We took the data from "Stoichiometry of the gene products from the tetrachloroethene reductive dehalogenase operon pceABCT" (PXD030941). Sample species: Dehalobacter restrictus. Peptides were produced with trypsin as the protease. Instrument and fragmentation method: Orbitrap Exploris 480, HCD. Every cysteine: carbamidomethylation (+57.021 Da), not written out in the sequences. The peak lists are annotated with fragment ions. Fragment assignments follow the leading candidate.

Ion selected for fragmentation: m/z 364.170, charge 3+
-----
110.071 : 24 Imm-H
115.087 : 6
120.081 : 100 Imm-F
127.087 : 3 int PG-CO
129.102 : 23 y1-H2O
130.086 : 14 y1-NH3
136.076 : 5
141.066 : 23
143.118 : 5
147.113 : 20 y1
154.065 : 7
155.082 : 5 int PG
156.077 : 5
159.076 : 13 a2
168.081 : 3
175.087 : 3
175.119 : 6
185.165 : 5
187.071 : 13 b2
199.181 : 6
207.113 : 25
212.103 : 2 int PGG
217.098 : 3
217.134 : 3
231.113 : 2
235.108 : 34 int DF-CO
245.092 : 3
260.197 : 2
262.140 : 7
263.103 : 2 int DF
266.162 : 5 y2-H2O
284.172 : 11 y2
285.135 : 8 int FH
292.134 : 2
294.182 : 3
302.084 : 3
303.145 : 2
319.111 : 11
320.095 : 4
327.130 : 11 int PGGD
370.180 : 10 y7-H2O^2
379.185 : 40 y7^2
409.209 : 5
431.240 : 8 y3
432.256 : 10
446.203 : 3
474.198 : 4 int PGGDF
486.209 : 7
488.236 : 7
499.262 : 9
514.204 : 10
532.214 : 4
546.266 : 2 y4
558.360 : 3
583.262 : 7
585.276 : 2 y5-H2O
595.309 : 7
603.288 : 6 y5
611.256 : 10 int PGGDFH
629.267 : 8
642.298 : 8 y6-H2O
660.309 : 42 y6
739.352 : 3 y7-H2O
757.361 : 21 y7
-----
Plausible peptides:
1) ADFPGGDFHK, probability 99%
Molecular formula: C50H67N13O15
Calculated mass: 1089.4880 Da
Matched intensity: 66%
Cleavages seen: 8 of 9
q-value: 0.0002